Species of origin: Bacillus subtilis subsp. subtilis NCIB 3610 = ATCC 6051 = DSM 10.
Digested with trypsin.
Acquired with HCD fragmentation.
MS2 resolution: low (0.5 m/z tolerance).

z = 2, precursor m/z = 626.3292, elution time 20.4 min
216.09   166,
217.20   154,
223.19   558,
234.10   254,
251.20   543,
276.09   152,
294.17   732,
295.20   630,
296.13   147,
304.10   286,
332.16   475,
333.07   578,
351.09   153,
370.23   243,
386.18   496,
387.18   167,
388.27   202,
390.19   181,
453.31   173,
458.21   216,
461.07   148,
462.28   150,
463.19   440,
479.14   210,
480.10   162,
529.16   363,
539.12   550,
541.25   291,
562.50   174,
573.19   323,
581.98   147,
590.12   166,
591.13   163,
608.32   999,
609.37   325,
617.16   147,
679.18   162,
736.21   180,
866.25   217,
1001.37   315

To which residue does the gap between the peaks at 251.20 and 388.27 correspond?
For a gap of 137.07, the match is histidine (H), with residue mass 137.06.

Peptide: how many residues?
Number of residues: 10.

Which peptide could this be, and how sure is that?
HLHQYPELSK
Probability: 99%

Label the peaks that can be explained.
234.10  y2
573.19  y5
736.21  y6
1001.37  y8
251.20  b2
388.27  b3
679.18  b5
453.31  b7++
216.09  y2-H2O
458.21  y4-H2O
370.23  b3-H2O
223.19  a2
617.16  p-H2O++